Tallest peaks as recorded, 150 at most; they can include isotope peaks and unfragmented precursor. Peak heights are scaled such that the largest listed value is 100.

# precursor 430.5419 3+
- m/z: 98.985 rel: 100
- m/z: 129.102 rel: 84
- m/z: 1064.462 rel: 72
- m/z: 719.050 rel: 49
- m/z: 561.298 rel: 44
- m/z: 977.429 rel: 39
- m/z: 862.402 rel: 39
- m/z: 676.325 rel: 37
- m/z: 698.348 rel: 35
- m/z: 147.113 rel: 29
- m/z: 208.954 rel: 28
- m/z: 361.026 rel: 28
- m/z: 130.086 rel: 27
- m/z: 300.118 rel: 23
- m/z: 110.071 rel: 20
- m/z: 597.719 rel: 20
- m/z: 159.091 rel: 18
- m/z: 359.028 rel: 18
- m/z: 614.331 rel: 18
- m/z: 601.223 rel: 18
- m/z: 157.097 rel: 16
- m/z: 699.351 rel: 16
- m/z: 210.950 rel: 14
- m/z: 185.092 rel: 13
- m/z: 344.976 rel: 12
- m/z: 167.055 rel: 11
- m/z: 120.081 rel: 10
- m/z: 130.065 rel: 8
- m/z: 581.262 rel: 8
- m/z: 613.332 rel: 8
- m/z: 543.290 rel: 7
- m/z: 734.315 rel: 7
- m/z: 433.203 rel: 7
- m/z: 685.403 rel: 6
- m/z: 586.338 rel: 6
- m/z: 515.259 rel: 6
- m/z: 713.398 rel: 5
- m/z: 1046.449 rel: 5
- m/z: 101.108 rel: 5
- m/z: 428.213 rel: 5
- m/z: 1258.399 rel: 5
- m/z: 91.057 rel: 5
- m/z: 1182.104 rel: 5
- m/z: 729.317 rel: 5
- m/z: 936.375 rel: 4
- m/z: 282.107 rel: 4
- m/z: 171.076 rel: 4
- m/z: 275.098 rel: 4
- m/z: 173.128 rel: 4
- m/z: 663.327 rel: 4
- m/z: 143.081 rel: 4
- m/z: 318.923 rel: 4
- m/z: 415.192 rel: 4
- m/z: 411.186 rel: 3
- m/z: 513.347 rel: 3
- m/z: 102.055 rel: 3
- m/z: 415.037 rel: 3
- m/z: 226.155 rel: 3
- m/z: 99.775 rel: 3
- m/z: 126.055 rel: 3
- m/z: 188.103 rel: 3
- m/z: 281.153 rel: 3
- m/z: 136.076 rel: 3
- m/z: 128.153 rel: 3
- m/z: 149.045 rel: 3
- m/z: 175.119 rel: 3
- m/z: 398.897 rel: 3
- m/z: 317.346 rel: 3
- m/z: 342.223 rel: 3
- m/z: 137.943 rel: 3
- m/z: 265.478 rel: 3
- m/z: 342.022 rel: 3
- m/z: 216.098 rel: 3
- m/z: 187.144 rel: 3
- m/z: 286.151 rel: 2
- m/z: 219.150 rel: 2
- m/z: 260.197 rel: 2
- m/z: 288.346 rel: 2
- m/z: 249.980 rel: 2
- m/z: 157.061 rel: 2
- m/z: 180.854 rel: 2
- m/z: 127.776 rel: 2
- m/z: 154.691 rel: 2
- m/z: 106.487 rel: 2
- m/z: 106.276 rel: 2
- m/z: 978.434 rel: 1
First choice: KPSDWDEREK [near certain, 99%]
Modified residues: none
Theoretical neutral mass: 1288.6048 Da
Error: -0.7 ppm
Share of listed intensity explained: 47%
Cleavages seen: 7 of 9
Protein's organism: Schistosoma mansoni
Measured neutral mass: 1288.604 Da
Order taken from the database: E7-E9
Assigned peaks: [(129.102, "y1-H2O"), (1064.462, "y8"), (561.298, "y4"), (977.429, "y7"), (862.402, "y6"), (676.325, "y5"), (147.113, "y1"), (130.086, "y1-NH3"), (300.118, "int(PSD)"), (159.091, "imm W"), (601.223, "int(PSDWD)"), (157.097, "b3++"), (581.262, "y9++"), (543.290, "y4-H2O"), (1046.449, "y8-H2O"), (101.108, "a1"), (428.213, "b4"), (729.317, "b6"), (282.107, "int(PSD-H2O)"), (415.192, "int(ERE)"), (411.186, "b4-NH3"), (102.055, "imm E"), (226.155, "b2"), (281.153, "y4++"), (978.434, "y7 iso1")]

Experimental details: Taxon: Schistosoma mansoni. Sample details: material: esophageal fragment; time: adult, 45 days after mouse infection. Digestion: trypsin.